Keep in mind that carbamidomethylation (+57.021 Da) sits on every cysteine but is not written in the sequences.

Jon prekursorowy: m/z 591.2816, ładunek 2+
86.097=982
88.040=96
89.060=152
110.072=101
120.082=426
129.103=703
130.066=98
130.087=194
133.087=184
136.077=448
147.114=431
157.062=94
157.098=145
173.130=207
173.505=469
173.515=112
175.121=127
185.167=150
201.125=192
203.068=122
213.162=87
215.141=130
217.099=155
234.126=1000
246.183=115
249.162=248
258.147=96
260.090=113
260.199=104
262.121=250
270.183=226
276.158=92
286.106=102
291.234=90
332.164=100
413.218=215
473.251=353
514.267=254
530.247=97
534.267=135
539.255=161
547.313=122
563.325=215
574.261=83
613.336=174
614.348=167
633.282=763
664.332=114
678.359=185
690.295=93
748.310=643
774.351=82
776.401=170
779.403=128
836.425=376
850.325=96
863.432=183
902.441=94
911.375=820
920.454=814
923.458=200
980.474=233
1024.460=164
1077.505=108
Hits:
1) SNGSGTMSDVVK [90%]
Monoisotopic mass: 1180.5394 Da | Precursor error: +7.8 ppm | Matched intensity: 20% | Bond coverage: 8 of 11 | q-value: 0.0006 | Protein: Cerevisin (PRB1, P09232) | Organism: Saccharomyces cerevisiae | Observed mass: 1180.549 Da | Order taken from the database: S1-N2, S8-V10
Peaks accounted for: imm. D (88.040); y1-H2O+ (129.103); y1-NH3+ (130.087); y1+ (147.114); y2+ (246.183); y11-NH3++ (539.255); y5+ (547.313); y6+ (678.359); y7+ (779.403); y8+ (836.425); y9+ (923.458); y10+ (980.474); y11-NH3+ (1077.505)

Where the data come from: The sample under study is from Saccharomyces cerevisiae. Sample details: method: nano C18 LC, Orbitrap Fusion DDA, label-free. The digesting enzyme was trypsin. Method used for fragmentation: HCD.